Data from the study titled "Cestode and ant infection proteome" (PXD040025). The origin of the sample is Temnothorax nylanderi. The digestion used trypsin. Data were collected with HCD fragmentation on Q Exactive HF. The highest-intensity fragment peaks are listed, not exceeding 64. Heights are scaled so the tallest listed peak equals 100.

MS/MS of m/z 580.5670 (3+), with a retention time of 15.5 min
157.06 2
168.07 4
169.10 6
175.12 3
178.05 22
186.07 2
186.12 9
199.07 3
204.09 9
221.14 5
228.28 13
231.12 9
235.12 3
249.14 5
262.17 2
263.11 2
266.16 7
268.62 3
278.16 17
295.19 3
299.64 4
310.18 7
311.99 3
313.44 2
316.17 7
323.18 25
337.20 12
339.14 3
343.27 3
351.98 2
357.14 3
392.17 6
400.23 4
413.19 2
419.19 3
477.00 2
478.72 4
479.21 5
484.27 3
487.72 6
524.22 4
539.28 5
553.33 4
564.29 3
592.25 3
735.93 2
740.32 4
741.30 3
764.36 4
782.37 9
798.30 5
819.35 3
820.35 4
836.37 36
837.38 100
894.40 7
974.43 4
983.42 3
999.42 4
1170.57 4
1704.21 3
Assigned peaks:
m/z 310.18: y2+
m/z 539.28: y4+
m/z 782.37: y6+
m/z 999.42: y8+
m/z 339.14: b3+
m/z 524.22: b5+
m/z 798.30: b8+
m/z 764.36: y6-H2O+
Candidate: (+57.02)-GSHGQGC(+57.02)GC(+57.02)ENTQYK (doubtful, 30%); else GSH(+57.02)GQGC(+57.02)GC(+57.02)ENTQYK (doubtful, 10%)
Precursor neutral mass: 1738.679 Da